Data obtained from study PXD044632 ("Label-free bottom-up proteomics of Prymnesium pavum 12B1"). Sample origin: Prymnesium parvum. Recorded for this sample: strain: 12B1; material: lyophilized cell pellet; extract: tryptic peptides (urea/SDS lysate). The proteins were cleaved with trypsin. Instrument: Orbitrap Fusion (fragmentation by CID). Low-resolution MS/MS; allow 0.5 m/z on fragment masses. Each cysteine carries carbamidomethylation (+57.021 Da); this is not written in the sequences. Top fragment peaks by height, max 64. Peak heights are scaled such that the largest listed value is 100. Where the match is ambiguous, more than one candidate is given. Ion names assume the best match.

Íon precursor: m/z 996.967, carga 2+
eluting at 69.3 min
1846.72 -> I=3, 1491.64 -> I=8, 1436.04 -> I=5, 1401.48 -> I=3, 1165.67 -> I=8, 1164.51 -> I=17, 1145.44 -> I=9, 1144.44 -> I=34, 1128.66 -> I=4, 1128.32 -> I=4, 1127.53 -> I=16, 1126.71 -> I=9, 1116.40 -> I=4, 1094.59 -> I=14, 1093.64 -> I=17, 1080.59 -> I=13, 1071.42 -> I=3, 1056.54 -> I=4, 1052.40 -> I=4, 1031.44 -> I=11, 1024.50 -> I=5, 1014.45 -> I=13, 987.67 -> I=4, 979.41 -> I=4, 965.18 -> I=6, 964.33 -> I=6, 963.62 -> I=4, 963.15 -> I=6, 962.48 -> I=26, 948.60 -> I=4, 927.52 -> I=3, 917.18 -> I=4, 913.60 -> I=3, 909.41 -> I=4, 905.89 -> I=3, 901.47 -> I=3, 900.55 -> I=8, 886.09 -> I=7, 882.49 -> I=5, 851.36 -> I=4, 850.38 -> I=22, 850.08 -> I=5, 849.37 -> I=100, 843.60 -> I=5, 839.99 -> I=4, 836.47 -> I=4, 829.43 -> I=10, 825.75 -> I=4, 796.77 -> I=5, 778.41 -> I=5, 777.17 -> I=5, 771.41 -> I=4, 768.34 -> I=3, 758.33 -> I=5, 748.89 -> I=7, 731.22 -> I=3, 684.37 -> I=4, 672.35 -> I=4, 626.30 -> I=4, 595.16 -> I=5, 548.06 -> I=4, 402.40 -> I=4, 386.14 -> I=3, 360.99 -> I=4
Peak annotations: 849.37 = y8 | 962.48 = y9 | 1093.64 = y10 | 1164.51 = y11 | 1491.64 = y15 | 758.33 = b8 | 829.43 = b9 | 900.55 = b10 | 1031.44 = b11 | 1144.44 = b12 | 1846.72 = b19 | 626.30 = b7-H2O | 882.49 = b10-H2O | 1014.45 = b11-NH3 | 1126.71 = b12-H2O | 1127.53 = b12-NH3 | 901.47 = b10 isotope | 1094.59 = y10 isotope | 1145.44 = b12 isotope | 1165.67 = y11 isotope
Likeliest peptide: AETAEAANAAMLPGTCSSIK
Confidence in the match: fairly high, 90%
Molecular formula: C81H137N23O31S2; Intensity explained: 60%; Bonds covered: 7 of 19; From protein: Cilia- and flagella-associated protein 43 (AB1Y20_023015, A0AB34JDP8); Location: 510-529; Protein's organism: Prymnesium parvum